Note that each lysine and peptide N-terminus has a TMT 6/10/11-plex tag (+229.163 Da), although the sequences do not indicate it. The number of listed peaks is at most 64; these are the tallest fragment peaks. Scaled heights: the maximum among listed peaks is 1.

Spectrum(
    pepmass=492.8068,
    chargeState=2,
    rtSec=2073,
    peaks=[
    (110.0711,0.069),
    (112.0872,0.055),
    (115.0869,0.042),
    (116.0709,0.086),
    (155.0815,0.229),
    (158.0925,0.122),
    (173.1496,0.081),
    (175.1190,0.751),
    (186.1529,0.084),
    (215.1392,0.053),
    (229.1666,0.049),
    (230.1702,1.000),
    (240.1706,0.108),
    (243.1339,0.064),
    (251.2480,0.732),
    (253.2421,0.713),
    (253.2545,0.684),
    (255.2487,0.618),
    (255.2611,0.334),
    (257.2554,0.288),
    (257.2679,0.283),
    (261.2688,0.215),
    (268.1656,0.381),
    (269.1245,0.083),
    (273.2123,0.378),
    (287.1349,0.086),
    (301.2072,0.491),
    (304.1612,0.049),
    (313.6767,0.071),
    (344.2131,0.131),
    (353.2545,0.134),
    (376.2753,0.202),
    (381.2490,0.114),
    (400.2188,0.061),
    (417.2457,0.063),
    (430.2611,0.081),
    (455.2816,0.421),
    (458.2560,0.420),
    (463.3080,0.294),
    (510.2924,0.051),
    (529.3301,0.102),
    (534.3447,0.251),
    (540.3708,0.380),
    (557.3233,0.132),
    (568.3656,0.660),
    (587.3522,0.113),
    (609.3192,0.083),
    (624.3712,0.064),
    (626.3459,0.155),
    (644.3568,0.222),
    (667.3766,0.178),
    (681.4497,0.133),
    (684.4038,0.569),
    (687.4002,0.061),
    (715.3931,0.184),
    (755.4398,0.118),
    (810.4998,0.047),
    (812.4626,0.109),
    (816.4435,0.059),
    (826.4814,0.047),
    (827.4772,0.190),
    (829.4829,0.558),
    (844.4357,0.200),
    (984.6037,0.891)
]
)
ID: APGIIER
Assignment confidence: 99%
Modifications: only the fixed ones | Precursor mass error: +2.4 ppm | Explained intensity: 45% | Measured neutral mass: 983.599 Da
Fragment annotation:
* 112.0872 = imm. R-NH3
* 158.0925 = y1-NH3
* 175.1190 = y1
* 230.1702 = intact tag
* 268.1656 = internal-PGI
* 273.2123 = a1
* 287.1349 = y2-NH3
* 301.2072 = b1
* 304.1612 = y2
* 381.2490 = internal-PGII
* 400.2188 = y3-NH3
* 417.2457 = y3
* 455.2816 = b3
* 510.2924 = internal-PGIIE
* 540.3708 = a4
* 568.3656 = b4
* 587.3522 = y5
* 667.3766 = y6-NH3
* 681.4497 = b5
* 684.4038 = y6
* 810.4998 = b6
* 984.6037 = prec
Probably co-isolated: NNVSAEVASK/3 at m/z 492.95, with y1 376.2753, b2 458.2560, y2 463.3080, y3 534.3447, b3 557.3233, b4 644.3568, b5 715.3931, b6 844.4357

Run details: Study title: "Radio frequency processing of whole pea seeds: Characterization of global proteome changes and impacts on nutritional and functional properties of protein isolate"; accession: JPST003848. The biological source of the sample is Lathyrus oleraceus subsp. oleraceus. Sample details: material: seed protein isolate. The proteins were cleaved with trypsin. The instrument in this experiment was Q Exactive.